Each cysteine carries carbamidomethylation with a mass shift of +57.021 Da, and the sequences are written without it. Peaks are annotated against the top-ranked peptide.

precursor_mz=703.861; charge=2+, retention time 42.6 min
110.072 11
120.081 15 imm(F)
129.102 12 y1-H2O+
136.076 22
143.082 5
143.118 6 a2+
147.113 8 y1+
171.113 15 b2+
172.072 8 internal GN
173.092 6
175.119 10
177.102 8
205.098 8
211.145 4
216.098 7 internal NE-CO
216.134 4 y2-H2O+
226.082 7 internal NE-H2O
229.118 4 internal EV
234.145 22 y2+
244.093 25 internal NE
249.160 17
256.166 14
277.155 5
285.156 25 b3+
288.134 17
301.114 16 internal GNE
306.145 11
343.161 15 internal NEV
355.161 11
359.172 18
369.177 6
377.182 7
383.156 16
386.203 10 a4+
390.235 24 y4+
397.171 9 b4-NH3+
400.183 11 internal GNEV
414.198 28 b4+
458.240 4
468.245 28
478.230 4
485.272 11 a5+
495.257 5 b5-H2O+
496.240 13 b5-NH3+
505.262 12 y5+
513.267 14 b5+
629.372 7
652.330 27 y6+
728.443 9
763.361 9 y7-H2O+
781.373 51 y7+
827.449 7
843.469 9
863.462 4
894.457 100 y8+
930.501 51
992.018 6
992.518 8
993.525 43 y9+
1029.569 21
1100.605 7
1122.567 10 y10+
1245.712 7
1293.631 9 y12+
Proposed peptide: LGNEVIEFDGVSK (99%)
PTMs: none | Elemental formula: C62H99N15O22 | Explained intensity: 61% | Bond coverage: 11 of 12 | Protein match: Energy-dependent translational throttle protein EttA (ettA, Q0K6E2) | Organism: Cupriavidus necator | Observed mass: 1405.707 Da | Order not shown by the fragments: G10-V11
Probably co-isolated: GFTAVSDVNLQVR (2+), giving y1+ 175.119, b2+ 205.098, b3+ 306.145, b4+ 377.182, y5+ 629.372, y6+ 728.443, y7+ 843.469, y8+ 930.501, y9+ 1029.569, y10+ 1100.605

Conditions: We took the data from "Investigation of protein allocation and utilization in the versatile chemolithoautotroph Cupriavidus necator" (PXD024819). organism=Cupriavidus necator H16. Sample details: strain: H16 (DSM 428); genome: GCA_000009285.2; material: whole cells; setting: chemostat steady state; medium: minimal medium, ammonium limitation (fructose carbon source); dilution rate: 0.20 per hour. The enzyme used for digestion was trypsin. Instrument and fragmentation method: Q Exactive HF, HCD.